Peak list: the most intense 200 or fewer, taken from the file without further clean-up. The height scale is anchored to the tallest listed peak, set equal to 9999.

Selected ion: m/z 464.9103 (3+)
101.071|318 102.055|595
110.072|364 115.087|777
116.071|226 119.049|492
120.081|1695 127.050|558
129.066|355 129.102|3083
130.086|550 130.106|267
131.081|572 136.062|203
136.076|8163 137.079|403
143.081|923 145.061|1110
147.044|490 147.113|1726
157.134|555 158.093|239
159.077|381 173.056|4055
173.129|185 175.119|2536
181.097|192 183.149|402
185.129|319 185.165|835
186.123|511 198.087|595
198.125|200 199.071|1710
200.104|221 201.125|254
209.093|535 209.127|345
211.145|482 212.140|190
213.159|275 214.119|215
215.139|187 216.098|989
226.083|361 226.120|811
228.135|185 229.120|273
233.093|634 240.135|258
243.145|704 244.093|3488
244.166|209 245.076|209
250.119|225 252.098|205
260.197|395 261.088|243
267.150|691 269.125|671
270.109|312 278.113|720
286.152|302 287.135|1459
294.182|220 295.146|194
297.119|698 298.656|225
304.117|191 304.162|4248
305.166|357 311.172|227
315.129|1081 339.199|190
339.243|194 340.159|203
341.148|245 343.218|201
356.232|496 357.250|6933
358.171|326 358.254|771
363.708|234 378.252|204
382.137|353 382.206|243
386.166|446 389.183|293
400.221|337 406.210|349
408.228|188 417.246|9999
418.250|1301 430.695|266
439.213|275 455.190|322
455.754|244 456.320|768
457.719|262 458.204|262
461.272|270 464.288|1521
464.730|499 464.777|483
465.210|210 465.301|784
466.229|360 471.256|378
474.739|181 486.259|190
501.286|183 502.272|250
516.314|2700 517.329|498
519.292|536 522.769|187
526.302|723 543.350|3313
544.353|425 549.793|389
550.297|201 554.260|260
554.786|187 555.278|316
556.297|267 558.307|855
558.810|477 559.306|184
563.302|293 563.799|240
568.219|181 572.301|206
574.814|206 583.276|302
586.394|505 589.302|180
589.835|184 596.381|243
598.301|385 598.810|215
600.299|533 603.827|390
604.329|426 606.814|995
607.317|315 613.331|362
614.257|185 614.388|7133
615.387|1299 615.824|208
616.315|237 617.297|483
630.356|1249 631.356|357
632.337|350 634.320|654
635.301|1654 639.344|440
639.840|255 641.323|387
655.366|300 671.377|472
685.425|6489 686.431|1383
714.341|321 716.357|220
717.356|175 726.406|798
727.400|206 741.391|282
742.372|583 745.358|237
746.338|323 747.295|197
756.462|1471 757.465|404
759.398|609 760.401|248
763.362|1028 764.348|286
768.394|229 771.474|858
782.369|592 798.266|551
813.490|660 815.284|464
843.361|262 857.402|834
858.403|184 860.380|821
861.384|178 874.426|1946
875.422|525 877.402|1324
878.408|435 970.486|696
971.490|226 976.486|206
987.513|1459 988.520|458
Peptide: YNKIDENVIER - 99%
Precursor mass error: +3.3 ppm
Bond coverage: 9 of 10
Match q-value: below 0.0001
Peak labels: y3 417.246 | immonium Y 136.076 | y2 304.162 | y4 516.314 | y1 175.119 | y7 874.426 | y2-NH3 287.135 | y8 987.513 | b7 877.402 | y3 iso1 418.250 | y5 630.356 | b6 763.362 | y10-NH3(2+) 606.814 | y9(2+) 558.307 | y7-NH3 857.402 | b7-NH3 860.380 | b2 278.113 | y8-NH3 970.486 | b5 634.320 | y6 759.398 | immonium E 102.055 | y6-NH3 742.372 | b4 519.292 | y7 iso1 875.422 | int(NKI) 356.232 | b5-NH3 617.297 | y9(2+) iso1 558.810 | y8 iso1 988.520 | b7 iso1 878.408 | immonium Y iso1 137.079 | y9-NH3(2+) 549.793 | int(NKID) 471.256 | y5-NH3 613.331 | y2 iso1 305.166 | y5 iso1 631.356 | b3 406.210 | y3(2+) 209.127 | y3-NH3 400.221 | b6-NH3 746.338 | y10-NH3(2+) iso1 607.317 | y2-H2O 286.152 | b3-NH3 389.183 | y6-H2O 741.391 | b7-NH3(2+) 430.695 | b4-NH3 502.272 | y6 iso1 760.401 | b2-NH3 261.088 | y1-NH3 158.093 | b5-H2O 616.315 | b6-H2O 745.358 | y8-NH3 iso1 971.490 | a2 250.119 | y9-NH3(2+) iso1 550.297 | int(KIDE) 486.259 | y7-NH3 iso1 858.403 | b4-H2O 501.286 | b7-NH3 iso1 861.384

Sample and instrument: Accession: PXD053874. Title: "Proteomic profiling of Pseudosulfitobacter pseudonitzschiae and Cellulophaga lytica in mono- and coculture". The study's record names Cellulophaga lytica and Pseudosulfitobacter pseudonitzschiae. Conditions of this sample: material: cells from agar colonies; medium: RMAR agar (1.2% agar). Protein digestion was performed with trypsin. For these measurements the instrument was Orbitrap Exploris 480 and fragmentation was done by HCD.